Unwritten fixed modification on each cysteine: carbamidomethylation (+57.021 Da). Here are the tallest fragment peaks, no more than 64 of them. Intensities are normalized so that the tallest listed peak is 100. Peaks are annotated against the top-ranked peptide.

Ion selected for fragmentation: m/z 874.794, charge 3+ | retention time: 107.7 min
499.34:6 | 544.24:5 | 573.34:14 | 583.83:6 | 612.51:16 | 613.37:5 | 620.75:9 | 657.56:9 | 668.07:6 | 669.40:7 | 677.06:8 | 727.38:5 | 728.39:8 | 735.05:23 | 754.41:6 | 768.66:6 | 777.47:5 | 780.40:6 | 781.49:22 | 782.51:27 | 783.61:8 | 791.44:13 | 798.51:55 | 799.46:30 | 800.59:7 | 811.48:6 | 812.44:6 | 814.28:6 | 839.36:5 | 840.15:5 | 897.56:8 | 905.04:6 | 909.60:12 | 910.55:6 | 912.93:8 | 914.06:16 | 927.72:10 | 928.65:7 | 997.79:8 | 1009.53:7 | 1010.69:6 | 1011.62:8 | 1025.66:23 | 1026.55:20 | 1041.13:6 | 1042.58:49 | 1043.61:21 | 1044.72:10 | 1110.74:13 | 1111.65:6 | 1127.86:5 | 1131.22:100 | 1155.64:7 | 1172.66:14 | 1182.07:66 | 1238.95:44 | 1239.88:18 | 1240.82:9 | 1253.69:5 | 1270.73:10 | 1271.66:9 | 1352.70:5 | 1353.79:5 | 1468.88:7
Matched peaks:
573.34,y5
798.51,y7 +PK
927.72,y8 +E
1042.58,y9 +D
1155.64,y10 +I
1270.73,y11 +D
499.34,b4
612.51,b5 +L
669.40,b6 +G
897.56,b8 +LD
1011.62,b9 +N
1110.74,b10 +V
620.75,b11 2+ +E
677.06,b12 2+ +I
1025.66,b18 2+
781.49,y7-NH3
909.60,y8-H2O
1253.69,y11-NH3
668.07,b12-H2O 2+
613.37,b5 iso1
799.46,y7 iso1
928.65,y8 iso1
1043.61,y9 iso1
1111.65,b10 iso1
1271.66,y11 iso1
Best hit: LWKALGLDNVEIDIDEPKPITNE (very strong, 99%)
Modified residues: none; Monoisotopic mass: 2621.3588 Da; Bond coverage: 13 of 22; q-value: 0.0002; Precursor neutral mass: 2621.360 Da; Stretches of unproven order: L1-A4, L7-D8, P17-K18, P19-E23

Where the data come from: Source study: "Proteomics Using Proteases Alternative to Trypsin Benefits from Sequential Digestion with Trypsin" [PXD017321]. The sample was prepared from Schizosaccharomyces pombe OY26. Conditions of this sample: strain: oy26; material: whole cell lysate; extract: in-gel digest with GluC. Protease: Glu-C. Measured on LTQ Orbitrap Elite (CID). Fragments were measured at unit resolution, so match them within 0.5 m/z.